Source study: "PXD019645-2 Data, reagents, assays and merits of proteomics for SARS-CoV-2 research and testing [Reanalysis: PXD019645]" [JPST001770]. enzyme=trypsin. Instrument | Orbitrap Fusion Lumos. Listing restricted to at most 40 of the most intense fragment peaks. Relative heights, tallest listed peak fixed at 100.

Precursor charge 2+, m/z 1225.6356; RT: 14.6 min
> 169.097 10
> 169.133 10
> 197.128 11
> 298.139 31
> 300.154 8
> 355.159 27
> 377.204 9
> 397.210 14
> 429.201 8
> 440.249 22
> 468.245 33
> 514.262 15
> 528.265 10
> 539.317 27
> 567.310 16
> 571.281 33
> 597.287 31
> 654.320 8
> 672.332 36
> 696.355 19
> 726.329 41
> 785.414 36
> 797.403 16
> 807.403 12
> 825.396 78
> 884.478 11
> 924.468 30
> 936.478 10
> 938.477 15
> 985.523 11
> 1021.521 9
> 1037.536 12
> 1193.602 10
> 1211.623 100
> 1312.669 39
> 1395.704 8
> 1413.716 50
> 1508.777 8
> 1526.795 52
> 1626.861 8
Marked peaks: 169.097: int(PA); 169.133: a2; 197.128: b2; 298.139: int(PAE); 300.154: int(EGL); 355.159: int(PAEG); 377.204: y3; 397.210: b4; 468.245: int(PAEGL); 514.262: y4; 539.317: a6; 567.310: b6; 571.281: y5; 597.287: int(PAEGLE); 654.320: y6-H2O; 672.332: y6; 696.355: b7; 785.414: y7; 797.403: a8; 825.396: b8; 884.478: y8; 924.468: b9; 985.523: y9; 1037.536: b10; 1193.602: y11-H2O; 1211.623: y11; 1312.669: y12; 1395.704: y13-H2O; 1413.716: y13; 1508.777: y14-H2O; 1526.795: y14
Candidate sequences:
1) VPAEGLEEVLTTPETVLTGHTEK | very strong
Formula: C107H176N26O39
Monoisotopic mass: 2449.2588 Da
Mass error: -0.9 ppm
Intensity explained: 85%
Cleavages seen: 16 of 22
Observed mass: 2449.257 Da
Order not shown by the fragments: V1-P2, A3-E4, G5-L6, P13-E14, T21-K23